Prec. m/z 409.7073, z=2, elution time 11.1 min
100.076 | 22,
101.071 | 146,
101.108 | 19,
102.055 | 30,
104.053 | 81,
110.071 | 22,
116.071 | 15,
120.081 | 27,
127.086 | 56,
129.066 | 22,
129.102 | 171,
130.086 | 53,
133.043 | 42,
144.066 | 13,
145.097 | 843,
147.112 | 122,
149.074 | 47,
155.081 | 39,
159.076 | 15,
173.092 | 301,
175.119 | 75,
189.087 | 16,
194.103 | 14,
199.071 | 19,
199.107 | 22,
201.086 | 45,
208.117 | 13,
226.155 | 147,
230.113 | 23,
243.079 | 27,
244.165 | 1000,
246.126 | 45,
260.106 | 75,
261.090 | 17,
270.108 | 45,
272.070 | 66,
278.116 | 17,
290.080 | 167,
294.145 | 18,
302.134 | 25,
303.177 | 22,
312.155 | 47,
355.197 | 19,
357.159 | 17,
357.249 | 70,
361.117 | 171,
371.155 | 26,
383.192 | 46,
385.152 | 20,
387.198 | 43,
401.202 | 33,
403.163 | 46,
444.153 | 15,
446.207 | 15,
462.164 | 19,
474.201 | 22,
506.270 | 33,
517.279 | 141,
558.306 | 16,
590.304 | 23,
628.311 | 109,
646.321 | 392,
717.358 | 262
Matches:
  TAEC[+57.0215]IPK	almost certain
Elemental formula: C34H59N9O12S | Calculated mass: 817.4004 Da | Mass error: -0.4 ppm | Species: Homo sapiens | Measured neutral mass: 817.400 Da | Order not shown by the fragments: none
Peaks accounted for:
101.108  imm K
102.055  imm E
129.102  y1-H2O
130.086  y1-NH3
133.043  imm C(cam)
145.097  a2
147.112  y1
155.081  b2-H2O
173.092  b2
201.086  internal-AE
226.155  y2-H2O
244.165  y2
272.070  internal-EC[+57.0215]-H2O
290.080  internal-EC[+57.0215]
302.134  b3
357.249  y3
361.117  internal-AEC[+57.0215]
385.152  internal-EC[+57.0215]I-H2O
403.163  internal-EC[+57.0215]I
444.153  b4-H2O
462.164  b4
474.201  internal-AEC[+57.0215]I
517.279  y4
628.311  y5-H2O
646.321  y5
717.358  y6

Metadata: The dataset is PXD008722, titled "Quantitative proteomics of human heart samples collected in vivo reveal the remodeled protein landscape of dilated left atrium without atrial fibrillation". The sample was obtained from Homo sapiens. Conditions of this sample: material: right atrium biopsy; clinical group: mitral valve regurgitation; fraction: 8. Cleavage enzyme: trypsin. Acquisition: HCD on Q Exactive.